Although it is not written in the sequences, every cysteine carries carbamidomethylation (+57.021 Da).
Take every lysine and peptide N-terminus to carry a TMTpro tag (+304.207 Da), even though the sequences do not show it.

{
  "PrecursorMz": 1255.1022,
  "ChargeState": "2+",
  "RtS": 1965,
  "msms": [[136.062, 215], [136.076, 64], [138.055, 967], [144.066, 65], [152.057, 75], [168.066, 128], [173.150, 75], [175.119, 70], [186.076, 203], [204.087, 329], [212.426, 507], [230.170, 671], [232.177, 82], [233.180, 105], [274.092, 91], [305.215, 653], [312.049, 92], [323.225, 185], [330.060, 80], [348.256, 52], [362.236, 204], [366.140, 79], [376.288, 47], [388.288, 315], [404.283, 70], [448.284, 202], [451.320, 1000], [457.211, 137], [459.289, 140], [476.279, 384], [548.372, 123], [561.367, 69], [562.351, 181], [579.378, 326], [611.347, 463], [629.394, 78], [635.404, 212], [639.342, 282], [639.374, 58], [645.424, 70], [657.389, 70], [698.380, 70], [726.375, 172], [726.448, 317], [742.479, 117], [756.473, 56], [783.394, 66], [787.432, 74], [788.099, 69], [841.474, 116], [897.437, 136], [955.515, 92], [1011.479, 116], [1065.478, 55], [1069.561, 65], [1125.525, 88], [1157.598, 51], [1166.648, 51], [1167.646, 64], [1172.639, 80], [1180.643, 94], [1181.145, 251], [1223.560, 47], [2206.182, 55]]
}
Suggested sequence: GNYSGNNNNNSNNDFQK
Match confidence: 0.99
PTMs: only the fixed ones
Theoretical neutral mass: 2508.1875 Da
Explained intensity: 44%
Neutral mass: 2508.190 Da
Residues whose order the peaks leave open: N9-S11
Marked peaks: 136.076 -> Y immonium, 305.215 -> intact tag, 362.236 -> b1, 448.284 -> a2, 451.320 -> y1, 476.279 -> b2, 561.367 -> y2-H2O, 562.351 -> y2-NH3, 579.378 -> y2, 611.347 -> a3, 639.342 -> b3, 698.380 -> a4, 726.375 -> b4, 726.448 -> y3, 783.394 -> b5, 841.474 -> y4, 897.437 -> b6, 955.515 -> y5, 1011.479 -> b7, 1065.478 -> y16-H2O^2, 1069.561 -> y6, 1125.525 -> b8

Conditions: This one is from Mus musculus. Recorded for this sample: run type: fraction series; material: leukemia cells from xenograft; health: CRLF2-rearranged Ph-like B-cell acute lymphoblastic leukemia; treatment: ruxolitinib in vivo; extract: TiO2 phosphopeptide enrichment; mixed channels: ruxolitinib 0, 3, 7, 28, 56 days in two xenograft models; fraction: 19. Protein cleavage by trypsin. Instrument = Q Exactive HF; fragmentation = HCD.